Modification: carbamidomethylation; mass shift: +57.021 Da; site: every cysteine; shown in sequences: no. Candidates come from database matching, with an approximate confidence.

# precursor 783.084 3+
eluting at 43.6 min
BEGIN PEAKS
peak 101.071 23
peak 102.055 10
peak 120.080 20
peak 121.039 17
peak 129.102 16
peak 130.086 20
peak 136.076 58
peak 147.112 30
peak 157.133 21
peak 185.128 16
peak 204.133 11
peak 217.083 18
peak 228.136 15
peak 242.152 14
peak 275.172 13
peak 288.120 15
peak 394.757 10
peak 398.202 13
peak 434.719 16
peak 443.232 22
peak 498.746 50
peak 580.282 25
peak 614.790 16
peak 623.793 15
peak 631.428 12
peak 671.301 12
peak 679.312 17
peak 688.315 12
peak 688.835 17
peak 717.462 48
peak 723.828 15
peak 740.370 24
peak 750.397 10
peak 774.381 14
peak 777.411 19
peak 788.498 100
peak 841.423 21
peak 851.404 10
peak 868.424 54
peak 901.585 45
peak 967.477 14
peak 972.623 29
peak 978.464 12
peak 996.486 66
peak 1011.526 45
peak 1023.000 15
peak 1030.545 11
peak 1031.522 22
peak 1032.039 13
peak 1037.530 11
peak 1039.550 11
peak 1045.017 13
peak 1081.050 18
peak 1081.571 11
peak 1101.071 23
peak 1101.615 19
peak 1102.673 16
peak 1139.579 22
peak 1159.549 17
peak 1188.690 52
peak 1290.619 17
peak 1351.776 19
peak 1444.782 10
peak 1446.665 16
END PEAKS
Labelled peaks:
mz,ion
101.071,Imm-Q
102.055,Imm-E
129.102,y1-H2O
130.086,y1-NH3
136.076,Imm-Y
147.112,y1
157.133,int AL-CO
185.128,int AL
217.083,int SE
228.136,int LN
242.152,a2
288.120,int SEA
394.757,y7²⁺
434.719,b7²⁺
498.746,b8²⁺
580.282,b9²⁺
614.790,b10-H2O²⁺
623.793,b10²⁺
679.312,b11-H2O²⁺
688.315,b11²⁺
717.462,y6
723.828,b12²⁺
740.370,b6
777.411,p-NH3³⁺
788.498,y7
851.404,b7-NH3
868.424,b7
901.585,y8
972.623,y9
978.464,b8-H2O
996.486,b8
1030.545,y18-H2O²⁺
1039.550,y18²⁺
1101.071,b19²⁺
1159.549,b9
1188.690,y11
1351.776,y12
1446.665,b12
Leading candidate: [+42.0106]-NLNREAQQYSEALASTRILK
Probability: 99%
PTMs: acetylation on the N-terminus; Chemical formula: C100H167N31O34; Theoretical neutral mass: 2346.2292 Da; Share of listed intensity explained: 70%; Bond coverage: 11 of 19; Source protein: Golgi-associated plant pathogenesis-related protein 1 (GLIPR2, Q9H4G4); Measured neutral mass: 2346.230 Da; Order not shown by the fragments: N1-L2, N3-A6, S15-L19

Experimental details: The material is from Homo sapiens. Cleavage enzyme: trypsin. The experiment used HCD for fragmentation.